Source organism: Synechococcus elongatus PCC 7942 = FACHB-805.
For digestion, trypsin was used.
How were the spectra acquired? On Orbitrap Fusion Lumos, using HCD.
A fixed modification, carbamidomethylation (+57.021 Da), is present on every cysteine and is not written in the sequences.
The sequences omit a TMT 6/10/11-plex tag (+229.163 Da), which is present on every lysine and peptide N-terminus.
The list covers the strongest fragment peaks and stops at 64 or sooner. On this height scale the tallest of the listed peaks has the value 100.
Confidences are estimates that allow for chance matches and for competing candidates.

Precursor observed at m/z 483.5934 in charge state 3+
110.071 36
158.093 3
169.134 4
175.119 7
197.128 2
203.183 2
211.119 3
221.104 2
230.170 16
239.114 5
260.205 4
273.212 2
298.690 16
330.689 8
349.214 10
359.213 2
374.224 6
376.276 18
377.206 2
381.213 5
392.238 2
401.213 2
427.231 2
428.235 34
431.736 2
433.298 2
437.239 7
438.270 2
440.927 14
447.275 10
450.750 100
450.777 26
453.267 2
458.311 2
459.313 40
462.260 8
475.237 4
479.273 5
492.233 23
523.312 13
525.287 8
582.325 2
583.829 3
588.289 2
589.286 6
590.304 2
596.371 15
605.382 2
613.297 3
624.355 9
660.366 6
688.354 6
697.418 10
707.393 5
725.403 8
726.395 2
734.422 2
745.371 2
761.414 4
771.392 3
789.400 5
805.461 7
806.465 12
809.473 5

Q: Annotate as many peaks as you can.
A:
mz,ion
376.276,y1
523.312,y2
660.366,y3
330.689,y3(2+)
761.414,y4
381.213,y4(2+)
479.273,y6(2+)
377.206,b1
492.233,b2
589.286,b3
688.354,b4
789.400,b5
459.313,y2-64
596.371,y3-64
298.690,y3-64(2+)
697.418,y4-64
447.275,y6-64(2+)
428.235,b2-64
525.287,b3-64
624.355,b4-64
725.403,b5-64
771.392,b5-18
349.214,a1
462.260,precursor-64(3+)
110.071,imm H
230.170,tag ion
726.395,b5-64 M+1

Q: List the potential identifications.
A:
- M(ox)DPVTHM(ox)K, probability 99%

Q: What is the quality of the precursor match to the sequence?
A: m/z calculated: 483.5929. Resulting error: +1.0 ppm.

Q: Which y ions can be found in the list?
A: y1, y2, y3, y4 and y6.